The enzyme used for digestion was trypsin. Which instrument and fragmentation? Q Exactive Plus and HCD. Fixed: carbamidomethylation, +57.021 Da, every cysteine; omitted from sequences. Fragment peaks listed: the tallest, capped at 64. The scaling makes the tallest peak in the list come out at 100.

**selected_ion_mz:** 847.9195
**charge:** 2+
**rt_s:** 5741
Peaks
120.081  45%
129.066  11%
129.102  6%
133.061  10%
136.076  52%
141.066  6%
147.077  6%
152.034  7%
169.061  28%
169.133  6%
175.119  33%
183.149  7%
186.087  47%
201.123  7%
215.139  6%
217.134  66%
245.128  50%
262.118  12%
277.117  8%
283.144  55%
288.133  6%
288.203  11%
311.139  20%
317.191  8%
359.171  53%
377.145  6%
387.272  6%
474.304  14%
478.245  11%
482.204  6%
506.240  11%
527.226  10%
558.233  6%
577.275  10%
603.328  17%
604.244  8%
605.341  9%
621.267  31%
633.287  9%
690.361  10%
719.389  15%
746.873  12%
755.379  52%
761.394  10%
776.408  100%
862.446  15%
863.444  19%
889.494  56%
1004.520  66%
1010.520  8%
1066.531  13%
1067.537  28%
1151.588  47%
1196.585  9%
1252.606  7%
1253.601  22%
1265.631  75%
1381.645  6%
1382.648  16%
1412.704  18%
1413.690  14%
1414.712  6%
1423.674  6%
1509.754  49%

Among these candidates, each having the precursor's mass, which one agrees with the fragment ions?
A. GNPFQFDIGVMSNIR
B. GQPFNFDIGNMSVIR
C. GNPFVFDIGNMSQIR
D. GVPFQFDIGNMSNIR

B, namely GQPFNFDIGNMSVIR. Compare the matched b and y ions: 7 for A, 16 for B, 2 for C and 2 for D.

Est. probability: 99%
Labelled peaks: y7 776.41; y11 1265.63; int. PF-CO 217.13; y9 1004.52; y8 889.49; b3 283.14; int. PFN 359.17; y13²⁺ 755.38; int. PF 245.13; y13 1509.75; y10 1151.59; b2 186.09; immonium F 120.08; y1 175.12; int. PFNFD 621.27; b2-NH3 169.06; y12 1412.70; y6 719.39; y4 474.30; int. FN 262.12; y13-NH3²⁺ 746.87; y2 288.20; int. PFNF 506.24; b5-NH3 527.23; y5 605.34; y3 387.27; int. NFD 377.15